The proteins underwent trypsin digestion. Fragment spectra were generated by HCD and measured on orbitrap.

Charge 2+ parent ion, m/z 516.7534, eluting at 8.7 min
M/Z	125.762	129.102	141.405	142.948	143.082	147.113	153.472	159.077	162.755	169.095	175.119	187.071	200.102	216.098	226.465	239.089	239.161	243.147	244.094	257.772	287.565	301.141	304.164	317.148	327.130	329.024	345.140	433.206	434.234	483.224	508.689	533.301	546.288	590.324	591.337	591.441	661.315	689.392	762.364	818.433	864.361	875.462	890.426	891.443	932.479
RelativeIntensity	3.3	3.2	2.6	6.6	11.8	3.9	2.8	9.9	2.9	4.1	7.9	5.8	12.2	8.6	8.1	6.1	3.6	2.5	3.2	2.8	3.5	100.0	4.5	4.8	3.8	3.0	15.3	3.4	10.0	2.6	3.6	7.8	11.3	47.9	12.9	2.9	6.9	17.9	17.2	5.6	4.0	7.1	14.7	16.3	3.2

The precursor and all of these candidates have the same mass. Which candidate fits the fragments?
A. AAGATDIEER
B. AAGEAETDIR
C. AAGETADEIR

The answer is AAGATDIEER, option A.

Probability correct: 99%
Fragment matches:
b(2)	143.08
y(1)	175.12
b(3)	200.10
y(2)	304.16
internal-GATD	345.14
y(3)	433.21
y(4)	546.29
y(5)	661.32
y(6)	762.36
y(8)	890.43